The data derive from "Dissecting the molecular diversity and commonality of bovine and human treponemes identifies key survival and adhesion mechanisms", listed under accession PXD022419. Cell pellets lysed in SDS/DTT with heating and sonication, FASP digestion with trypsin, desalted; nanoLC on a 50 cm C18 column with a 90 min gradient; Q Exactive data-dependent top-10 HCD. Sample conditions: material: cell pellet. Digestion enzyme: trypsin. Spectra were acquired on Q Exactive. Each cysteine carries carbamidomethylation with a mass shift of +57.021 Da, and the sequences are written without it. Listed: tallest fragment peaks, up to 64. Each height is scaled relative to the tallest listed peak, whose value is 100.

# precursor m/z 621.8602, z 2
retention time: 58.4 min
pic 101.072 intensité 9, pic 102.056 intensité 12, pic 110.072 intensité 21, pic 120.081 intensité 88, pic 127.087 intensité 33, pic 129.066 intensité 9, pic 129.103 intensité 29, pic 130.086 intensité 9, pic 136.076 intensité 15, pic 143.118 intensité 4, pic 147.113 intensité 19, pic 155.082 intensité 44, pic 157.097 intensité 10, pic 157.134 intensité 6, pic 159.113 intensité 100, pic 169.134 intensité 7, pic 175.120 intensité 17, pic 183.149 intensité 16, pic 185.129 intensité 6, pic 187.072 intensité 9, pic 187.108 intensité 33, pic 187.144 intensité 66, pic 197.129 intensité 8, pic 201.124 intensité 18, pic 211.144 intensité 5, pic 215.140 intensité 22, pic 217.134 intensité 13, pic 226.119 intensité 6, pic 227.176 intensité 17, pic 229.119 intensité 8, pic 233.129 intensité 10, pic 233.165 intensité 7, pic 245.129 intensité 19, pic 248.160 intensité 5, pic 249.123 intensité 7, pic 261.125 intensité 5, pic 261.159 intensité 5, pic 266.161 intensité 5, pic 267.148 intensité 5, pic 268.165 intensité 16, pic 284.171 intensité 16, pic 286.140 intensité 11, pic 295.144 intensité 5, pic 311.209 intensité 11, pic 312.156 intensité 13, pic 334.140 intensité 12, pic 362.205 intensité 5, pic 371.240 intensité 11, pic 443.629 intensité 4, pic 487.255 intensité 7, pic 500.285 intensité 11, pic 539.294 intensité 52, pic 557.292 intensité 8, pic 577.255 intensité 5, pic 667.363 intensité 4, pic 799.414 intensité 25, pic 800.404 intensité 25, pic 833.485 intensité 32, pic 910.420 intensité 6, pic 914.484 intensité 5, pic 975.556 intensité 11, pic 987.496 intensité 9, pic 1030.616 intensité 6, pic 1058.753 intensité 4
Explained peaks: 147.113 = y1 +K, 833.485 = y7, 975.556 = y9 +AA, 155.082 = b2 +GP, 268.165 = b3 +L, 129.103 = y1-H2O, 130.086 = y1-NH3, 127.087 = a2, 487.255 = internal PFIE, 102.056 = imm(E), 120.081 = imm(F)
Candidates, best first: {"GPLAAPFIESIK": 0.90}
Formula: C59H95N13O16; Monoisotopic mass: 1241.7020 Da; Matched intensity: 29%; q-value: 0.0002; From protein: PD-(D/E)XK endonuclease-like domain-containing protein (HMPREF9195_00099, A0AA87TFZ6); Observed mass: 1241.706 Da; Residues the ladder does not order: G1-P2, P6-I11